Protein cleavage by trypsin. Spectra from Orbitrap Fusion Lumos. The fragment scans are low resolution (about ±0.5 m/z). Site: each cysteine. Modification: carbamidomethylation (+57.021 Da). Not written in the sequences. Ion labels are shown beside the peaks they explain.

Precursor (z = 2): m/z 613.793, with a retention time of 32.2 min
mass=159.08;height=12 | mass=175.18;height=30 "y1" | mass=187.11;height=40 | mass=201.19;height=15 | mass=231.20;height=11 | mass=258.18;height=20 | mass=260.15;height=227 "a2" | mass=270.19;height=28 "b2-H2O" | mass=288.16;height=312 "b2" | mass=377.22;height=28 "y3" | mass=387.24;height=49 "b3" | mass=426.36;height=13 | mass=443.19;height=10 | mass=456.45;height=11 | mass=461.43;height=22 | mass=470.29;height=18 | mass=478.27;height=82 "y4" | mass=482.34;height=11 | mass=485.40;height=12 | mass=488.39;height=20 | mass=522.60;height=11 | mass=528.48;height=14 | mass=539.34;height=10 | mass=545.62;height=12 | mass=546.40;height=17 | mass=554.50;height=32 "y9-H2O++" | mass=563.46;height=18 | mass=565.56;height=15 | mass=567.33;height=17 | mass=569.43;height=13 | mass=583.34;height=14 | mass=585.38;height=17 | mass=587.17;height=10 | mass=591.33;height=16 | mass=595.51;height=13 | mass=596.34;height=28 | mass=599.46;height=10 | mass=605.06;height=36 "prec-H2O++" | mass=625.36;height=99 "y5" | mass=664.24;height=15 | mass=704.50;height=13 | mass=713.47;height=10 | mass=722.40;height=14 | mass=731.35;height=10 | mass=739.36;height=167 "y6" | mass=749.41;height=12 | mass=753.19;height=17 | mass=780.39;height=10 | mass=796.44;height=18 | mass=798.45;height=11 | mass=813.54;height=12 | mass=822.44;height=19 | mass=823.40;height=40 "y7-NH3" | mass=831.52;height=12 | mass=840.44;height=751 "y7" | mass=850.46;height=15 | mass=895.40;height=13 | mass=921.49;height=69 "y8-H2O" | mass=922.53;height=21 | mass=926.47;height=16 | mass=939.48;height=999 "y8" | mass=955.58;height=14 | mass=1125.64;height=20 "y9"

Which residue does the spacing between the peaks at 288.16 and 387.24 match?
The observed gap, 99.08, agrees with the residue mass of valine (V), 99.07.

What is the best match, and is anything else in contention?
#1 TWVTNFTSDR [0.99]

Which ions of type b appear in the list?
b2 and b3.

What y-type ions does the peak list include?
y1, y3, y4, y5, y6, y7, y8 and y9.